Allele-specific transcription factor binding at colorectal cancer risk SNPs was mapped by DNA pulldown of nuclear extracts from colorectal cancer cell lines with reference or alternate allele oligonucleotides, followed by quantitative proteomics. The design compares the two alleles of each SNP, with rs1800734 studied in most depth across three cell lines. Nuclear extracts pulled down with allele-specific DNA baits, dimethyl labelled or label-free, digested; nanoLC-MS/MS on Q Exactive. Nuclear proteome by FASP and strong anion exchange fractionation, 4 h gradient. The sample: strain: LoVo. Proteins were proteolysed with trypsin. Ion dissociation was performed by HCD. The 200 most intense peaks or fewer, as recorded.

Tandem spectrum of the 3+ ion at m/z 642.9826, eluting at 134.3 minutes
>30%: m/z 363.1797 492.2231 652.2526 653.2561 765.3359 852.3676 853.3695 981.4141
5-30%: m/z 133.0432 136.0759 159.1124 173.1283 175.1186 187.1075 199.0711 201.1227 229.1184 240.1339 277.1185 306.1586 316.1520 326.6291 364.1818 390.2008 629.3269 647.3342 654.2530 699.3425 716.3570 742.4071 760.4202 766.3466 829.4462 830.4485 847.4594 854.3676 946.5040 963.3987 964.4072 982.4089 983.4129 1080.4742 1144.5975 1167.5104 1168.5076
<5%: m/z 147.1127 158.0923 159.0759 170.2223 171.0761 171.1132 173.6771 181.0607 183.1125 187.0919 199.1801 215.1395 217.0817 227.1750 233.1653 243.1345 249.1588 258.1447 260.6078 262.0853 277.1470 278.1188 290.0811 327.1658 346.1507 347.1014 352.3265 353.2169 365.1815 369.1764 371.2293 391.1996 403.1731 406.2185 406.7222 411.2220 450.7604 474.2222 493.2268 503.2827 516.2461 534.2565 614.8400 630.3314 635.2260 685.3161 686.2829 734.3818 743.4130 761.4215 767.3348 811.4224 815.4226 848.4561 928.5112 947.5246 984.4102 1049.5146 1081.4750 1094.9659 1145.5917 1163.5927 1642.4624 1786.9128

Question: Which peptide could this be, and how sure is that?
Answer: EKFEILSVESLC(cam)EGMR (prob. 99%)

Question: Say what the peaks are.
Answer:
133.0432: Imm-C(cam)
158.0923: y1-17
159.1124: int. SV-28
173.1283: int. LS-28
175.1186: y1
183.1125: int. LS-18
187.1075: int. SV
199.0711: int. ES-18
199.1801: int. IL-28
201.1227: int. LS
215.1395: int. EI-28
217.0817: int. ES
227.1750: int. IL
229.1184: int. VE
240.1339: b2-18
243.1345: int. EI
258.1447: b2
262.0853: int. C(cam)E-28
277.1185: int. FE
278.1188: int. FE isotope
290.0811: int. C(cam)E
306.1586: y2
316.1520: int. SVE
326.6291: y5^2
346.1507: y3-17
347.1014: int. C(cam)EG
363.1797: y3
364.1818: y3 isotope
365.1815: y3 2nd isotope
390.2008: int. FEI
492.2231: y4
493.2268: y4 isotope
503.2827: int. FEIL
516.2461: b4-18
534.2565: b4
629.3269: b5-18
630.3314: b5-18 isotope
635.2260: y5-17
647.3342: b5
652.2526: y5
653.2561: y5 isotope
742.4071: b6-18
743.4130: b6-18 isotope
760.4202: b6
761.4215: b6 isotope
765.3359: y6
829.4462: b7-18
830.4485: b7-18 isotope
847.4594: b7
848.4561: b7 isotope
852.3676: y7
853.3695: y7 isotope
854.3676: y7 2nd isotope
928.5112: b8-18
963.3987: y8-18
964.4072: y8-18 isotope
981.4141: y8
982.4089: y8 isotope
983.4129: y8 2nd isotope
984.4102: y8 3rd isotope
1080.4742: y9
1081.4750: y9 isotope
1144.5975: b10-18
1145.5917: b10-18 isotope
1167.5104: y10
1168.5076: y10 isotope

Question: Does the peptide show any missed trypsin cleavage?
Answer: 1 in total, after K2.

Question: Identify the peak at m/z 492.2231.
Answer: m/z 492.2231 is labelled y4, which refers to the last 4 residues (EGMR), charge 1+.

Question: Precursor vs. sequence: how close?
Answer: Expected m/z 642.9815; deviation +1.7 ppm.